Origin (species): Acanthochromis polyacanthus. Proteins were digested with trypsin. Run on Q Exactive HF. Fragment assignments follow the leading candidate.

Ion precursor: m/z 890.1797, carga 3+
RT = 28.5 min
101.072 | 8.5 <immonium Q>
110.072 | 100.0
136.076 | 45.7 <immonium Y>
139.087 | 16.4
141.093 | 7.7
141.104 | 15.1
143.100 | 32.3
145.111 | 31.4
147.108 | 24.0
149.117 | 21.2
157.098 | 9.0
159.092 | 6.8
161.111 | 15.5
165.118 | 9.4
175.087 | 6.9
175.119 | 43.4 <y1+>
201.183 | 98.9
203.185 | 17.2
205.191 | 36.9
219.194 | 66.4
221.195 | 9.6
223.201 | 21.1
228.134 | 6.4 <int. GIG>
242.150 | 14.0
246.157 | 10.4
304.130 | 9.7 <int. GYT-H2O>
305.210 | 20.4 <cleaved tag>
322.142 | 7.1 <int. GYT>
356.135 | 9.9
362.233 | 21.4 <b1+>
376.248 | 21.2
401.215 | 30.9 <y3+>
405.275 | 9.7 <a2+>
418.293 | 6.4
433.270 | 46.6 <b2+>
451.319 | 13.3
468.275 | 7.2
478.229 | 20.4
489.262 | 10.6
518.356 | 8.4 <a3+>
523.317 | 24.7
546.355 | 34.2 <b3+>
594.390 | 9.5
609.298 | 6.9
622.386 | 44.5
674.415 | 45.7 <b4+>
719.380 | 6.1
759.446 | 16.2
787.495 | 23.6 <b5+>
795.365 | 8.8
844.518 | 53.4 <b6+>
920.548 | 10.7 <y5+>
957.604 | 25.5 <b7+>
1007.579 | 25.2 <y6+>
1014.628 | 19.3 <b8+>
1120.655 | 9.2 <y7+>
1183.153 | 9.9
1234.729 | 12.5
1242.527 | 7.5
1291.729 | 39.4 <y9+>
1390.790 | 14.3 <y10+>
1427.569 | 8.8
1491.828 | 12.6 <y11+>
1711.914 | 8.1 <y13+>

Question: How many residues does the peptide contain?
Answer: 20 residues long.

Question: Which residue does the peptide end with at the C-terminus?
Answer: Arginine, written R.

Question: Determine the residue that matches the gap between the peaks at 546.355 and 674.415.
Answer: Difference 128.060, in line with glutamine (Q) (residue mass 128.059).

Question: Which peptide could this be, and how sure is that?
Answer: (+304.21)-GAIQLGIGYTVGNLSSK(+304.21)PER (99%)

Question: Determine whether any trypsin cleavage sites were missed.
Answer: No site was missed.

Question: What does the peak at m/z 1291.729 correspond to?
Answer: Ion y9+ is the peak at m/z 1291.729: the last 9 residues (GNLSSKPER), charge 1+.

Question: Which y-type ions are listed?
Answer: y1, y3, y5, y6, y7, y9, y10, y11 and y13.